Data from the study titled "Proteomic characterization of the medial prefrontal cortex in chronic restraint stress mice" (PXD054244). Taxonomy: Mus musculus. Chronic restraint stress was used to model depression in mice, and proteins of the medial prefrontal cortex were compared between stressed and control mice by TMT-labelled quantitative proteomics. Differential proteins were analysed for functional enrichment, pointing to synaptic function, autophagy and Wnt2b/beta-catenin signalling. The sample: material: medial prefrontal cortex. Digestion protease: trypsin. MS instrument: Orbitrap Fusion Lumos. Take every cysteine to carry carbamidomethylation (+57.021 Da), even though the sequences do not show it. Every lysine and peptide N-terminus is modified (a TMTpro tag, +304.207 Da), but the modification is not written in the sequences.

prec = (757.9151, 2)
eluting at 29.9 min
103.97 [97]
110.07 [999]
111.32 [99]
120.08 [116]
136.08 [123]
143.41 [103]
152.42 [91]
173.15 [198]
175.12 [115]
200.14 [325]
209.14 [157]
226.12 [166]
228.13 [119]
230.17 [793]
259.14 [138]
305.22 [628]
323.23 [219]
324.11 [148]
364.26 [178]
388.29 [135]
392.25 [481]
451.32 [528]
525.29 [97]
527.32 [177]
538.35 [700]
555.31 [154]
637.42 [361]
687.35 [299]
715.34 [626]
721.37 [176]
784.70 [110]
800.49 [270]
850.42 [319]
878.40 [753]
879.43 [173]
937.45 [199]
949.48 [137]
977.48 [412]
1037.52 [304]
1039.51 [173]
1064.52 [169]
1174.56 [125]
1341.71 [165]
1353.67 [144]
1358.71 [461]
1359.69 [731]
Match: SYCYVSK (0.99)
PTMs: only the fixed ones
Explained intensity: 45%
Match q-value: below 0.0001
Order taken from the database: none
Assigned peaks: 136.08 imm(Y), 305.22 intact tag, 364.26 a1, 392.25 b1, 451.32 y1, 527.32 a2, 538.35 y2, 555.31 b2, 637.42 y3, 687.35 a3, 715.34 b3, 800.49 y4, 878.40 b4, 949.48 a5, 977.48 b5, 1064.52 b6